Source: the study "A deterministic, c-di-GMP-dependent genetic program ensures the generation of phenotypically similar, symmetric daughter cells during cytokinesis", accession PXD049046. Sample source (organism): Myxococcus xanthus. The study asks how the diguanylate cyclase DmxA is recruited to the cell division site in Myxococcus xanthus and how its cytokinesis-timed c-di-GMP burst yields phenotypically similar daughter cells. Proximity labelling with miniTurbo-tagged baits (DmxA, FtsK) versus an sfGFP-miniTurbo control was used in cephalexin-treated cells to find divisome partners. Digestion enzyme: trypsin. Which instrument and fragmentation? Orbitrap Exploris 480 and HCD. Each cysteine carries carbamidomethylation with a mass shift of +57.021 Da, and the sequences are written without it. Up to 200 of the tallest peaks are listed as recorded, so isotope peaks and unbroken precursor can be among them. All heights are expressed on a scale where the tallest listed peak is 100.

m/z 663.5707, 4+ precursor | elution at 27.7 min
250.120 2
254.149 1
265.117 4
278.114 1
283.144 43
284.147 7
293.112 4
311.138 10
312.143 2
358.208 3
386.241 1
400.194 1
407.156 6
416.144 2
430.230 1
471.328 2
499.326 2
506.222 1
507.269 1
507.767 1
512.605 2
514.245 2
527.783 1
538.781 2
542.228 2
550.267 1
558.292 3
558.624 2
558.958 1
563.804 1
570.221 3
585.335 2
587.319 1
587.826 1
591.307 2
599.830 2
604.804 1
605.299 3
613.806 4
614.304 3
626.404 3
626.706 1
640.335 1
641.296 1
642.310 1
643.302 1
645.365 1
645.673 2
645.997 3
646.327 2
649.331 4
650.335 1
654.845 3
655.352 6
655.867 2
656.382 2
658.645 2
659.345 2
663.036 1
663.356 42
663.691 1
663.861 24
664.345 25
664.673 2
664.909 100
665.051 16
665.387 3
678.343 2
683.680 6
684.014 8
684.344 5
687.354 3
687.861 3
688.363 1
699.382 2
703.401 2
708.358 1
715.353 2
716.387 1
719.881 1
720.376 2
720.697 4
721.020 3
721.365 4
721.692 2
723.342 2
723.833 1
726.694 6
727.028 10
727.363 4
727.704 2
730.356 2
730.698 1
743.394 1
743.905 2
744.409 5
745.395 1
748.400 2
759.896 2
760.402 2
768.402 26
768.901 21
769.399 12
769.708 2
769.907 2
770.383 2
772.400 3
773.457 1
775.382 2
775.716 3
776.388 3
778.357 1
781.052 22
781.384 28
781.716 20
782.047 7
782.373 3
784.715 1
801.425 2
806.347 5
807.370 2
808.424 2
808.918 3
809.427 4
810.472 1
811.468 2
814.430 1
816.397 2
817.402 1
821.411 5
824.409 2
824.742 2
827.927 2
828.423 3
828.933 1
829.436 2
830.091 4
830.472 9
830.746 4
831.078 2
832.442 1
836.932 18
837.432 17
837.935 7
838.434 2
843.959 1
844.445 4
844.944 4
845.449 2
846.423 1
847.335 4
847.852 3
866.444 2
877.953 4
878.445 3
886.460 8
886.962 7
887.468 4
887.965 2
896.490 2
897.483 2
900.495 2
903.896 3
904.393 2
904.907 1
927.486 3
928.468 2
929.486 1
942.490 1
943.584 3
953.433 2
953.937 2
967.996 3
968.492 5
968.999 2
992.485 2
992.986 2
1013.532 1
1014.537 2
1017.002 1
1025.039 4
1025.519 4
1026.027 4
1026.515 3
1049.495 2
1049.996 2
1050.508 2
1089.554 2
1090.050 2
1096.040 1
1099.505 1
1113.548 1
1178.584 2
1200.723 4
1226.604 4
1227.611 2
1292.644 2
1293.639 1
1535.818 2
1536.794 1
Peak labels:
358.208,y3
896.490,y8
655.352,y11²⁺
719.881,y12²⁺
1535.818,y13
768.402,y13²⁺
512.605,y13³⁺
836.932,y14²⁺
558.292,y14³⁺
886.460,y15²⁺
591.307,y15³⁺
967.996,y16²⁺
645.673,y16³⁺
683.680,y17³⁺
1089.554,y18²⁺
726.694,y18³⁺
781.052,y19³⁺
311.138,b2
727.028,b17³⁺
759.896,y13-NH3²⁺
827.927,y14-H2O²⁺
828.423,y14-NH3²⁺
877.953,y15-NH3²⁺
283.144,a2
250.120,internal-NY-CO
265.117,internal-YE-CO
278.114,internal-NY
293.112,internal-YE
407.156,internal-YEN
506.222,internal-ENYV
514.245,internal-NYVH
570.221,internal-YENY
284.147,a2+i
312.143,b2+i
558.624,y14³⁺+i
558.958,y14³⁺+2i
684.014,y17³⁺+i
684.344,y17³⁺+2i
727.363,b17³⁺+i
727.704,b17³⁺+2i
760.402,y13-NH3²⁺+i
768.901,y13²⁺+i
769.399,y13²⁺+2i
769.907,y13²⁺+3i
781.384,y19³⁺+i
781.716,y19³⁺+2i
782.047,y19³⁺+3i
837.432,y14²⁺+i
837.935,y14²⁺+2i
838.434,y14²⁺+3i
886.962,y15²⁺+i
887.468,y15²⁺+2i
887.965,y15²⁺+3i
968.492,y16²⁺+i
968.999,y16²⁺+2i
1090.050,y18²⁺+i
Candidates:
  YFYENYVHPEAWRPVLNDNPK (prob. 99%)
Mods: none
Molecular formula: C125H171N31O34
Calculated mass: 2650.2605 Da
Precursor error: -2.6 ppm
Share of listed intensity explained: 43%
Precursor neutral mass: 2650.254 Da